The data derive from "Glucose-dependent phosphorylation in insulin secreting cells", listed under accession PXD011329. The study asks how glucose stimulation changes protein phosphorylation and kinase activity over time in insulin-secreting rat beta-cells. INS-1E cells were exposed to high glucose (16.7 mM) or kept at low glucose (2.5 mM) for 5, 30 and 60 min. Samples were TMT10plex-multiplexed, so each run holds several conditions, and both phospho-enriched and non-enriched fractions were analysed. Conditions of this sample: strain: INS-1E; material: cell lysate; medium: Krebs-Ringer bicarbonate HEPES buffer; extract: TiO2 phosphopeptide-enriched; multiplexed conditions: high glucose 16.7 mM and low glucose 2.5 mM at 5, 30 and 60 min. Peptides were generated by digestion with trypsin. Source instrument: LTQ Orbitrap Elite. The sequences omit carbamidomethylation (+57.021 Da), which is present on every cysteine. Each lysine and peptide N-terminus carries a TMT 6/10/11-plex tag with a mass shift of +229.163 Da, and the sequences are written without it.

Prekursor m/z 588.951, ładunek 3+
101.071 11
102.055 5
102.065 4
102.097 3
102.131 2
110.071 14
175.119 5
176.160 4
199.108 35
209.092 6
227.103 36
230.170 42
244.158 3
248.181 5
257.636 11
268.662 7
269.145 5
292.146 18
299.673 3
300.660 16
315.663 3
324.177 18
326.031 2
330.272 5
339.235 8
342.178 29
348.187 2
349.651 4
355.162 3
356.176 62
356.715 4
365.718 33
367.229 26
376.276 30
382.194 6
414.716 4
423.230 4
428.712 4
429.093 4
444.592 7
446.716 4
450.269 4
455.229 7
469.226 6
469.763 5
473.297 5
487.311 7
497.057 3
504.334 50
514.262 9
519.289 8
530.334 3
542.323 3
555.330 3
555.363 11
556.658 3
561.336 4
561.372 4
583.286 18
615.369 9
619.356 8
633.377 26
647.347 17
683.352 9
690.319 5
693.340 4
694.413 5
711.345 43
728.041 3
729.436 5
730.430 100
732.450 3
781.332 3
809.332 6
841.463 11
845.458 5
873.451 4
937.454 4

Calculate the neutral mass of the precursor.
It comes to 1763.831 Da, via (m/z − 1.00728) × 3.

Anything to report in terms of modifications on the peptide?
Yes, this peptide carries oxidation on M2 and phosphorylation on S3.

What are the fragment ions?
376.28 y1, 504.33 y2, 633.38 y3, 730.43 y4, 365.72 y4 2+, 367.23 b1, 514.26 b2, 257.64 b2 2+, 487.31 y2-NH3, 244.16 y2-NH3 2+, 615.37 y3-H2O, 356.72 y4-H2O 2+, 841.46 y5-H2O, 469.76 y6-H2O 2+, 450.27 b2-CH4SO, 292.15 b3-H3PO4 2+, 711.35 b4-H3PO4, 356.18 b4-H3PO4 2+, 469.23 b6-H3PO4 2+, 339.24 a1, 199.11 internal PE-CO, 209.09 internal PE-H2O, 227.10 internal PE, 355.16 internal QPE, 101.07 immonium Q, 102.06 immonium E, 110.07 immonium H, 230.17 tag ion

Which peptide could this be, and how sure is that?
#1 HM(ox)S(ph)QPEPEQK, 0.99